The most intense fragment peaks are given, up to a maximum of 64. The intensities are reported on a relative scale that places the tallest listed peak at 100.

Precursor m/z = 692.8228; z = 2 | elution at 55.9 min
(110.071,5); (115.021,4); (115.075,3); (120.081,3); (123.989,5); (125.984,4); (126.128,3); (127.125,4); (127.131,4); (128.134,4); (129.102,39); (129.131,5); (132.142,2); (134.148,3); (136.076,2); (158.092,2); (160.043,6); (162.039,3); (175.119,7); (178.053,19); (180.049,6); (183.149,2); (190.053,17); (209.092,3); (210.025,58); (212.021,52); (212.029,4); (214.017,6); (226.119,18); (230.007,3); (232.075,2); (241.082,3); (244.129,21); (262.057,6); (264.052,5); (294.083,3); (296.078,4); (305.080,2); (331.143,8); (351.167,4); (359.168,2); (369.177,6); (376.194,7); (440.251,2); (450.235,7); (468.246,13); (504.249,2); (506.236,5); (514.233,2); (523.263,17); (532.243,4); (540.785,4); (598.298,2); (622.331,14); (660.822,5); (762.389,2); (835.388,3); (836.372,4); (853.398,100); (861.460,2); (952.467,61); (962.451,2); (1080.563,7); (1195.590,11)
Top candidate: (ac)-M(ox)DKVC(cam)AVFGGSR
Posterior probability: 0.99
Molecular formula: C57H93N17O19S2; Theoretical neutral mass: 1383.6275 Da; Error: +2.6 ppm; Intensity explained: 53%; Bonds covered: 8 of 11; From protein: 3-oxoacyl-[acyl-carrier-protein] reductase (Cbr4, Q91VT4); Protein positions: 1-12; Order taken from the database: C5-A6, G9-S11
Peaks accounted for: y1 (175.119), y4 (376.194), y5 (523.263), y6 (622.331), y8 (853.398), y9 (952.467), y10 (1080.563), y10++ (540.785), y11 (1195.590), y11++ (598.298), b1 (190.053), b2 (305.080), b4 (532.243), y1-NH3 (158.092), y4-NH3 (359.168), y5-NH3 (506.236), y8-H2O (835.388), y8-NH3 (836.372), b2-CH4SO (241.082), b3-CH4SO (369.177), b4-CH4SO (468.246), b4-H2O (514.233), a4 (504.249), p-CH4SO++ (660.822), C(cam)A internal (232.075), DK internal (244.129), VC(cam)A internal (331.143), immonium F (120.081)

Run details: The study's record names Acyrthosiphon pisum and Mus musculus. Sample conditions: material: tissue membrane protein fraction (pooled TMT mix of six tissues); tmt channels: kidney, heart, brain, liver, brown adipose tissue, white adipose tissue (2 replicates each), tissue mixture; extract: SDC-ACE enriched de-palmitoylated peptides; method: TMTpro labelling, high pH RP fractionation, Orbitrap Exploris 480, HCD; fraction: high pH fraction 02. Proteolytic enzyme: trypsin. Method used for fragmentation: HCD.